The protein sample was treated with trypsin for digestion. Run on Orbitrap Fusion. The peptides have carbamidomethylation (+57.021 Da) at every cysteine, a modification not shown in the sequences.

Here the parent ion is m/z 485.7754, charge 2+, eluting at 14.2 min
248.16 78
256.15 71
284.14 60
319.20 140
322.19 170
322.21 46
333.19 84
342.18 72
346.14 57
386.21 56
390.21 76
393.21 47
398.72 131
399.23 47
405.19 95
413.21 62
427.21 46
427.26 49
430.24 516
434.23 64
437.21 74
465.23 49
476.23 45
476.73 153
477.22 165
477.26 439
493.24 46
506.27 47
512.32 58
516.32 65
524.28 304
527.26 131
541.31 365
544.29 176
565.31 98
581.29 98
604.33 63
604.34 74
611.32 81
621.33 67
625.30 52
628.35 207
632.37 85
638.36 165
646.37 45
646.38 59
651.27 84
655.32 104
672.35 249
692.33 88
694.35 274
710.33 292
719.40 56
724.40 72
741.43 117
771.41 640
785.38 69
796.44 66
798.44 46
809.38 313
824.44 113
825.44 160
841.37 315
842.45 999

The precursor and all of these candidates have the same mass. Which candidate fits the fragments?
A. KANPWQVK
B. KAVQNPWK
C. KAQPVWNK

Choose B, KAVQNPWK. b and y ions with a match: 4 for A, 10 for B and 5 for C.

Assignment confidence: near certain
Peak labels:
284.14 internal PW
333.19 y2
342.18 internal VQN
413.21 internal AVQN
427.26 b4
430.24 y3
477.26 prec-NH3 2+
524.28 b5-NH3
527.26 y4-NH3
541.31 b5
544.29 y4
621.33 b6-NH3
638.36 b6
655.32 y5-NH3
672.35 y5
771.41 y6
796.44 a7
824.44 b7
842.45 y7